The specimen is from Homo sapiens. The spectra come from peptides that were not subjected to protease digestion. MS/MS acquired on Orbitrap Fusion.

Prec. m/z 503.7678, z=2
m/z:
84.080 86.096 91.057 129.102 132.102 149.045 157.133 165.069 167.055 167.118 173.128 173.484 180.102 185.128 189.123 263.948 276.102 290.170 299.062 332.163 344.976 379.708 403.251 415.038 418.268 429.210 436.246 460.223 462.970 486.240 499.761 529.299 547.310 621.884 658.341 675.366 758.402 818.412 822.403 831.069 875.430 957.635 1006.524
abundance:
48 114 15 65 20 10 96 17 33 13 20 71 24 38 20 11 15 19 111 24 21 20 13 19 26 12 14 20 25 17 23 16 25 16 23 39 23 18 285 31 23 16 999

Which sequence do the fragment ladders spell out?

The precursor appears at m/z 503.7678 with charge 2+; its neutral mass is 1005.521 Da.

y series, read from the C-terminus, beginning at water plus a proton (19.018):
y1 132.102: +113.084 = L/I
y2 189.123: +57.021 = G
y3 290.170: +101.047 = T
y4 418.268: +128.098 = K
y5 547.310: +129.042 = E
y6 675.366: +128.056 = Q
y7 822.403: +147.037 = M(+15.99)
Mass difference, last y ion to MH+: 184.13 = a gap consistent with A + L/I

We read the b series from the N-terminus, starting from a proton (1.007):
b2 185.128: +184.121 = a gap consistent with A + L/I
b3 332.163: +147.035 = M(+15.99)
b4 460.223: +128.060 = Q
b? 818.412: +358.189 = an open gap
b? 875.430: +57.018 = G
Beyond the last b ion, up to the whole peptide (MH+, less water): 113.09 = L/I

That gives {184.121}M[Oxidation]QEKTGL; these steps do not settle the rest. L is written for L/I.

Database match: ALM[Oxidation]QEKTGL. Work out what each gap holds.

AL accounts for the 184.121 gap (calc. 184.121).
Whole peptide: calculated 1005.516 Da, measured 1005.521.

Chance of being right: 99%
Fragment annotation: 84.080 [K-NH3 immonium] | 86.096 [L/I immonium] | 132.102 [y1] | 157.133 [a2] | 167.118 [b2-H2O] | 185.128 [b2] | 189.123 [y2] | 290.170 [y3] | 332.163 [b3] | 418.268 [y4] | 429.210 [b8-H2O^2] | 460.223 [b4] | 529.299 [y5-H2O] | 547.310 [y5] | 658.341 [y6-NH3] | 675.366 [y6] | 758.402 [y7-CH4SO] | 818.412 [b7] | 822.403 [y7] | 875.430 [b8] | 1006.524 [p]